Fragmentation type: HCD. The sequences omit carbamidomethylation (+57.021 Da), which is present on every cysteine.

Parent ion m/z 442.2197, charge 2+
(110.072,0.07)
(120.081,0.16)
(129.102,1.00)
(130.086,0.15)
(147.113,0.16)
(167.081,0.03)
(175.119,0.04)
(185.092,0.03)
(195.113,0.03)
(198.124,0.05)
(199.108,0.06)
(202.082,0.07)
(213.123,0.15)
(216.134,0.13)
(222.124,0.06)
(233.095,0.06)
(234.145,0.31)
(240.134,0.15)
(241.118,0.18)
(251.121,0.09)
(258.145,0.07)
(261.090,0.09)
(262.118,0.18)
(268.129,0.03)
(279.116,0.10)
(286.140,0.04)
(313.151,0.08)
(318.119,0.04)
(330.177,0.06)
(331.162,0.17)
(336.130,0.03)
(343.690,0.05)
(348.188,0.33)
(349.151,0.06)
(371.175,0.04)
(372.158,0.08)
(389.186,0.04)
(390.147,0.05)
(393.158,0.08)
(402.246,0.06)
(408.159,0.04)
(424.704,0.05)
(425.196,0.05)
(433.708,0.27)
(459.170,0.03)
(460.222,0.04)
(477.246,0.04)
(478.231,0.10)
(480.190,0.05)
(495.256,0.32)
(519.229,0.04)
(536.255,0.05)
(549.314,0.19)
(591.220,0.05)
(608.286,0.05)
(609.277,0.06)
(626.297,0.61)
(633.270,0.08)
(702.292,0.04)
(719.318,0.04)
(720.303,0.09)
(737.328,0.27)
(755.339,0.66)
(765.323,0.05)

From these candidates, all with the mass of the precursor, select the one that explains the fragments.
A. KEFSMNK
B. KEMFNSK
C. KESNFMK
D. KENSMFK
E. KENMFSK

(B)
b and y ions matched: 5 for A, 10 for B, 5 for C, 5 for D and 6 for E.

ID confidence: confident
Labelled peaks: y1-H2O = 129.102, y6 = 755.339, y5 = 626.297, y3 = 348.188, y4 = 495.256, y2 = 234.145, prec-NH3²⁺ = 433.708, b6 = 737.328, b2-NH3 = 241.118, int. FN = 262.118, y3-NH3 = 331.162, Imm-F = 120.081, y1 = 147.113, b2-H2O = 240.134, y1-NH3 = 130.086, y2-H2O = 216.134, y4-NH3 = 478.231, int. MF = 279.116, b6-NH3 = 720.303, int. EM = 261.090, int. MF-CO = 251.121, int. MFN = 393.158, b3-NH3 = 372.158, b5-NH3 = 633.270, int. NS = 202.082, b2 = 258.145, int. FNS = 349.151, y3-H2O = 330.177, int. EM-CO = 233.095, y5-H2O = 608.286, int. MFNS = 480.190, int. EMF-H2O = 390.147, b4 = 536.255, b3-H2O = 371.175, b3 = 389.186, b6-H2O = 719.318, int. EMF = 408.159, b4-NH3 = 519.229, y4-H2O = 477.246